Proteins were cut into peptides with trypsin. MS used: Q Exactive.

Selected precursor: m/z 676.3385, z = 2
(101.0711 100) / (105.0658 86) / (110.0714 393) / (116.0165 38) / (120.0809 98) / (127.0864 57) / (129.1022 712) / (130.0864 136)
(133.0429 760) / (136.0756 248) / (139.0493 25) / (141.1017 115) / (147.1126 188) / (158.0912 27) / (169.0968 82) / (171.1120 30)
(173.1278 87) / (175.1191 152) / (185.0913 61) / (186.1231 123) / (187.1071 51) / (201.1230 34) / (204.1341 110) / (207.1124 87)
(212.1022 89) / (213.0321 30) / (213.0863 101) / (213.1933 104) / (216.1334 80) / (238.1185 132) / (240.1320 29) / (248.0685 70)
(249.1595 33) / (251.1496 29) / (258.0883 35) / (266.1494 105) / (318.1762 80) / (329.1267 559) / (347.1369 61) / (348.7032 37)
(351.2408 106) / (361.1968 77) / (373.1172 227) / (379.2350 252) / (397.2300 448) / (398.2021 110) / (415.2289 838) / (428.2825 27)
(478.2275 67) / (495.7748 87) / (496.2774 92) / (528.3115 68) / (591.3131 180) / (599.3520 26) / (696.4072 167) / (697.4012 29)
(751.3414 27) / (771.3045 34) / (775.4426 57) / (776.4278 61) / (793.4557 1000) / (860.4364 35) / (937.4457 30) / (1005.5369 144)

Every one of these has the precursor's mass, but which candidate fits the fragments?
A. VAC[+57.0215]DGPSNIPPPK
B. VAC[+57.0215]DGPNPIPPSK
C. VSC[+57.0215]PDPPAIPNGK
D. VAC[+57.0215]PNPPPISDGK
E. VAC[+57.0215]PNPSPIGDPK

C
For the b and y ions, the match counts are 2 for A, 2 for B, 14 for C, 3 for D and 2 for E.

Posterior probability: 0.99
What each peak is: 793.46 is y(8); 415.23 is y(4); 133.04 is imm C(cam); 129.10 is y(1)-18; 329.13 is b(3)-18; 397.23 is y(8)^2+; 379.24 is internal-PPAI; 373.12 is internal-C[+57.0215]PD; 147.11 is y(1); 591.31 is internal-PDPPAI; 696.41 is y(7); 1005.54 is y(10); 130.09 is y(1)-17; 186.12 is y(2)-18; 398.20 is y(4)-17; 204.13 is y(2); 266.15 is internal-PPA; 213.09 is internal-PD; 212.10 is internal-PN; 169.10 is b(2)-18; 318.18 is y(3); 248.07 is internal-SC[+57.0215]; 528.31 is y(5); 478.23 is internal-PDPPA; 347.14 is b(3); 776.43 is y(8)-17; 185.09 is internal-PD-28; 187.11 is b(2); 348.70 is y(7)^2+; 258.09 is internal-C[+57.0215]P; 937.45 is b(9); 599.35 is y(6)